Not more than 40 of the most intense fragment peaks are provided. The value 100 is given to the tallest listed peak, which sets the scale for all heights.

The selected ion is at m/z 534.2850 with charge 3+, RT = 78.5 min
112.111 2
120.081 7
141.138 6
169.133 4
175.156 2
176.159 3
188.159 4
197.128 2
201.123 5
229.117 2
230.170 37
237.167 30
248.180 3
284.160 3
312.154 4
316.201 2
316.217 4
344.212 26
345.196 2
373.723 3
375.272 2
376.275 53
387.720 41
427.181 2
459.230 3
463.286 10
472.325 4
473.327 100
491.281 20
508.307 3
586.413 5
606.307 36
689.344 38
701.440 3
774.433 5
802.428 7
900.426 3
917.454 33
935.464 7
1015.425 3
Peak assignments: y(1) +K(+229.16) at 376.275 | y(2) +P at 473.327 | y(2)^2+ at 237.167 | y(3) +L at 586.413 | y(4) +D at 701.440 | b(1) +(+229.16)-N at 344.212 | b(2) +F at 491.281 | b(3) +D at 606.307 | b(6) +T(+79.97)LD at 1015.425 | b(4)-H3PO4 at 689.344 | b(5)-H3PO4 at 802.428 | b(6)-H3PO4 at 917.454 | a(1) at 316.217 | a(2) at 463.286 | int LD-CO at 201.123 | int LD at 229.117 | immonium F at 120.081 | tag ion at 230.170
Shortlist:
  (+229.16)-NFDT(+79.97)LDLPK(+229.16), confident, 99%
Theoretical neutral mass: 1599.8315 Da | Mass error: +1.0 ppm | Cleavages seen: 7 of 8 | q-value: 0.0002 | From protein: Splicing regulator ARVCF (ARVCF, O00192) | Location: 639-647 | Taxon: Homo sapiens | Precursor neutral mass: 1599.833 Da | Order taken from the database: T4-L5

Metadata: This one is from Homo sapiens. Sample conditions: material: biliary tract cancer cells; strain: KKU-213; time: 30 min; extract: Fe(III)-IMAC phosphopeptide enrichment. Digestion: trypsin. Recorded on Q Exactive.